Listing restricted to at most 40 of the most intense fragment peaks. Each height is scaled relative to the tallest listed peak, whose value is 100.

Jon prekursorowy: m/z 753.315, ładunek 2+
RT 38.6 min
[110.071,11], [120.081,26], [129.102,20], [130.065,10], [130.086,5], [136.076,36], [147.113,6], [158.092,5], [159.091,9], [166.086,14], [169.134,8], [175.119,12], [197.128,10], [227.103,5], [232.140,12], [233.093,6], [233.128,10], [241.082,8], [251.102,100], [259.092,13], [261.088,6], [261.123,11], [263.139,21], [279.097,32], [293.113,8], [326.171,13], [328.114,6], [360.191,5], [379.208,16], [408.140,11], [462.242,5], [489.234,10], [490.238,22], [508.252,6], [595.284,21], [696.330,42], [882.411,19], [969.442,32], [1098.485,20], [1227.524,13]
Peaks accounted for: {"175.12": "y1", "232.14": "y2", "379.21": "y3", "508.25": "y4", "595.28": "y5", "696.33": "y6", "882.41": "y7", "969.44": "y8", "1098.49": "y9", "1227.52": "y10", "279.10": "b2", "408.14": "b3", "158.09": "y1-NH3", "490.24": "y4-H2O", "261.09": "b2-H2O", "251.10": "a2", "241.08": "int(EE-H2O)", "259.09": "int(EE)", "293.11": "int(YE)", "120.08": "imm. F", "136.08": "imm. Y", "159.09": "imm. W"}
Assignment: DYEESWTSEFGR - secure, 99%
Chemical formula: C66H88N16O25 | Explained intensity: 73% | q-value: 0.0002 | Precursor neutral mass: 1504.615 Da

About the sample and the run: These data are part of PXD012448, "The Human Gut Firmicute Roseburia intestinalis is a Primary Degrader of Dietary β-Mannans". The sample under study is from Roseburia intestinalis L1-82. Protein digestion was performed with trypsin. The instrument in this experiment was Q Exactive; ions were fragmented by HCD.